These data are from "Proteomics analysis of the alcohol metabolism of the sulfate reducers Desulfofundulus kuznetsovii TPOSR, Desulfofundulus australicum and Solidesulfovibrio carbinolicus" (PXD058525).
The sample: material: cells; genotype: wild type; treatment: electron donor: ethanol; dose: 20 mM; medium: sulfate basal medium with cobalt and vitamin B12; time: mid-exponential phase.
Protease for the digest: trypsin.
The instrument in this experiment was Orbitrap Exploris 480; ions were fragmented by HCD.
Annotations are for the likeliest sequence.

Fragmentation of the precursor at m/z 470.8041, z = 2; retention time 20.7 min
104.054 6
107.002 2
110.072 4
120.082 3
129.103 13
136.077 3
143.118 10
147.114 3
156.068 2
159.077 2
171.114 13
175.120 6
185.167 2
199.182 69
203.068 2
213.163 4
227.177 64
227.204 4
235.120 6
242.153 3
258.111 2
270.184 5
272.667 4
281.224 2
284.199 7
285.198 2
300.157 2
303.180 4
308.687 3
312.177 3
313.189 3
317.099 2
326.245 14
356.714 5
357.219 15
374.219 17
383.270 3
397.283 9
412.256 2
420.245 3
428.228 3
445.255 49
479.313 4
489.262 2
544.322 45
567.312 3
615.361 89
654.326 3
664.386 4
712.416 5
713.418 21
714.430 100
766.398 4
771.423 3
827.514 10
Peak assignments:
714.430  y8
615.361  y7
199.182  a2
227.177  b2
445.255  y5
544.322  y6
374.219  y4
326.245  b3
171.114  internal-VA
827.514  y9
143.118  internal-VA-CO
397.283  b4
284.199  internal-LVA
175.120  y1
270.184  internal-VAV
213.163  internal-LV
303.180  y3
272.667  y6 2+
242.153  internal-AVA
383.270  internal-LVAV
313.189  internal-AVAA
428.228  y5-NH3
185.167  internal-LV-CO
First choice: LLVAVAAAGR (prob. 0.99)
PTMs: none; Chemical formula: C42H77N13O11; Calculated monoisotopic mass: 939.5866 Da; Matched intensity: 79%; Bonds covered: 8 of 9; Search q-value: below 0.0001; Source protein: 3-phosphoshikimate 1-carboxyvinyltransferase (aroA, A0A4P6HQC4); Protein positions: 93-102; Precursor neutral mass: 939.594 Da; Stretches of unproven order: A8-G9